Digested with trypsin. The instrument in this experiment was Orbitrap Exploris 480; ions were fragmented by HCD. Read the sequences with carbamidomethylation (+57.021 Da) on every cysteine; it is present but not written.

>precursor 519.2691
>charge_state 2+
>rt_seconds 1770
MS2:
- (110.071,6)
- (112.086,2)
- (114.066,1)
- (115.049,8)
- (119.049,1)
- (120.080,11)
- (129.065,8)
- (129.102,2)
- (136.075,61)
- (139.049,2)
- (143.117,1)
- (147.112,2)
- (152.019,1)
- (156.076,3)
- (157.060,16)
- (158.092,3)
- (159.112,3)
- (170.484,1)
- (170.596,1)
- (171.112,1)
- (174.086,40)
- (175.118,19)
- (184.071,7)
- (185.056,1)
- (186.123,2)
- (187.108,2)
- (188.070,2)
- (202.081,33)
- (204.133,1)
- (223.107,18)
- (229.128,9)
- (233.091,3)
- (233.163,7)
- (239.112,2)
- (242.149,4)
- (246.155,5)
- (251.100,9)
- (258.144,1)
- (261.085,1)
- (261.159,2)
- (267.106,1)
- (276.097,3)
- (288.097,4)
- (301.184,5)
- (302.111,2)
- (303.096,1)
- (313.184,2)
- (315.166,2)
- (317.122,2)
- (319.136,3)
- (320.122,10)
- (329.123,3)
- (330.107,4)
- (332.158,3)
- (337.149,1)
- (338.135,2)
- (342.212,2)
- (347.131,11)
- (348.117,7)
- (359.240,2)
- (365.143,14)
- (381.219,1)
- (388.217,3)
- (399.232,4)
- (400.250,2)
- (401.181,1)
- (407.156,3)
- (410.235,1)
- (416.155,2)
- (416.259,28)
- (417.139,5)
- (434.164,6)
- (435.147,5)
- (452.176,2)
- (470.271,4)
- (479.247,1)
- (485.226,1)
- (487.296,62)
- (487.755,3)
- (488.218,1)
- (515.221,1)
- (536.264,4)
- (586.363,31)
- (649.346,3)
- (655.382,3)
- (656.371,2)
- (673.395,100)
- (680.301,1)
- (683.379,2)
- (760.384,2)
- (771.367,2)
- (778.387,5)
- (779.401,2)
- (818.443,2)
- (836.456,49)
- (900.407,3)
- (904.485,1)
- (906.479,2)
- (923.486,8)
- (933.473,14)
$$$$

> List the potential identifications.
NSYSVAGLAR
Reliability: secure, 99%
Close rivals: n/a

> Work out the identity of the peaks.
  112.086 imm R-NH3
  129.065 AG internal
  136.075 imm Y
  143.117 VA-CO internal
  158.092 y1-NH3+
  159.112 SV-CO internal
  171.112 VA internal
  174.086 a2+
  175.118 y1+
  184.071 b2-H2O+
  185.056 b2-NH3+
  187.108 SV internal
  202.081 b2+
  223.107 SY-CO internal
  229.128 y2-NH3+
  233.091 SY-H2O internal
  242.149 AGL internal
  246.155 y2+
  251.100 SY internal
  258.144 SVA internal
  313.184 AGLA internal
  315.166 SVAG internal
  320.122 SYS-H2O internal
  337.149 a3+
  338.135 SYS internal
  342.212 y3-NH3+
  347.131 b3-H2O+
  348.117 b3-NH3+
  359.240 y3+
  365.143 b3+
  399.232 y4-NH3+
  416.259 y4+
  434.164 b4-H2O+
  435.147 b4-NH3+
  452.176 b4+
  470.271 y5-NH3+
  487.296 y5+
  586.363 y6+
  655.382 y7-H2O+
  656.371 y7-NH3+
  673.395 y7+
  818.443 y8-H2O+
  836.456 y8+
  923.486 y9+

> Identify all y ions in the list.
y1, y2, y3, y4, y5, y6, y7, y8 and y9.

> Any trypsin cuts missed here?
No, none.

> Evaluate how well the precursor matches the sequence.
The error is -6.3 ppm relative to the theoretical m/z of 519.2724.